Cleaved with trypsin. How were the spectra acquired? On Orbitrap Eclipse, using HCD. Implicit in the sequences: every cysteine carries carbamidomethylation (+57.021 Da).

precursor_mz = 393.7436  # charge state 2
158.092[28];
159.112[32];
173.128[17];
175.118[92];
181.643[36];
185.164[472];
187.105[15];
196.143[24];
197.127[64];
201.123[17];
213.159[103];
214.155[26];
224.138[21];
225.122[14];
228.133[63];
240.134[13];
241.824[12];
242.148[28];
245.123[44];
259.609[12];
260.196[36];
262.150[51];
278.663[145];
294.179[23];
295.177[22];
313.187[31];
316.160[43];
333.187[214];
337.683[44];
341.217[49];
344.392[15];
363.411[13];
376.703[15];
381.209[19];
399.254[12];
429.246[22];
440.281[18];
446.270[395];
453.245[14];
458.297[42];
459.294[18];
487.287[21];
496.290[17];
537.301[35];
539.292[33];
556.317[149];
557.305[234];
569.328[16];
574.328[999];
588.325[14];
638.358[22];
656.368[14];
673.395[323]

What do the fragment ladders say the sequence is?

The neutral mass calculated from the precursor m/z 393.7436 and charge 2+ is 785.473 Da.

Series: y; read from: C-terminus; start: water plus a proton (19.018):
y1 175.118: +156.100 = R
y2 262.150: +87.032 = S
y3 333.187: +71.037 = A
y4 446.270: +113.083 = L/I
y5 574.328: +128.058 = Q
y6 673.395: +99.067 = V
MH+ exceeds the last y ion by 113.08, corresponding to L/I

Start at 1.007 (a proton) and follow the b series from the N-terminus:
b2 213.159: +212.152 = a gap that may be L/I + V (this step gives no order)
b3 341.217: +128.058 = Q

The matched peptide is IVQLASR, calculated mass 785.476 Da. Caveat: nothing in these steps tells L from I.

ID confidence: 99%
Marked peaks:
y1	175.118
y2	262.150
y3	333.187
y4	446.270
y5	574.328
y6	673.395
b2	213.159
b3	341.217
y1-NH3	158.092
y2-NH3	245.123
y3-NH3	316.160
y4-NH3	429.246
y5-H2O	556.317
y5-NH3	557.305
y5-H2O++	278.663
y6-NH3	656.368
a2	185.164
internal QL-CO	214.155
internal VQ	228.133
internal QL	242.148
internal QLA	313.187